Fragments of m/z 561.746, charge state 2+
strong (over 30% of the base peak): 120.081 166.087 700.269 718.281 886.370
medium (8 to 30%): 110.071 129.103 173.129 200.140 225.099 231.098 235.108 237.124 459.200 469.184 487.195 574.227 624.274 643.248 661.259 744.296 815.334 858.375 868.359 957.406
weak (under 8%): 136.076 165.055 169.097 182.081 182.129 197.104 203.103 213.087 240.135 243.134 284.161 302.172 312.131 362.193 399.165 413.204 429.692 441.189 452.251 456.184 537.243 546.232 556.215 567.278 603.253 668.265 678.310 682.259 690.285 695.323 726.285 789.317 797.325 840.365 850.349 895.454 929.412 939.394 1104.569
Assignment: DFSHSSGPAAF (confidence 0.99)
Chemical formula: C50H67N13O17
Intensity explained: 73%
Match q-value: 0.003
Protein match: Alanine--glyoxylate aminotransferase 2, mitochondrial (CELE_T09B4.8, O02158)
Taxon: Caenorhabditis elegans
Residues whose order the peaks leave open: D1-H4
Assigned peaks:
110.071	imm H
120.081	imm F
166.087	y1
169.097	PA internal
197.104	SH-CO internal
225.099	SH internal
235.108	a2
237.124	y2
240.135	PAA internal
312.131	SHS internal
399.165	b8-H2O++
459.200	a4
469.184	b4-H2O
487.195	b4
546.232	a5
556.215	b5-H2O
574.227	b5
643.248	b6-H2O
661.259	b6
690.285	a7
700.269	b7-H2O
718.281	b7
797.325	b8-H2O
815.334	b8
858.375	a9
868.359	b9-H2O
886.370	b9
929.412	a10
939.394	b10-H2O
957.406	b10

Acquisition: The sample derives from Caenorhabditis elegans. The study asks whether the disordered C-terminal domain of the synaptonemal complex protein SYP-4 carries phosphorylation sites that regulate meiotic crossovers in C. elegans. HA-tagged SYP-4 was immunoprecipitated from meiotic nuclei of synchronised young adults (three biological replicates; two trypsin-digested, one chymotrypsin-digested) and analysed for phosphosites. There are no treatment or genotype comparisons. Experimental condition: strain: syp-4::ha(ie29); gfp::cosa-1(meIs8); genotype: HA-tagged SYP-4, GFP-tagged COSA-1; material: meiotic nuclei from germline; time: young adult (48 hours after L1); medium: peptone-enriched nematode growth medium with E. coli OP50; treatment: bait: anti-HA antibody (SYP-4::HA); extract: anti-HA immunoprecipitation, in-gel digestion. Protease: chymotrypsin.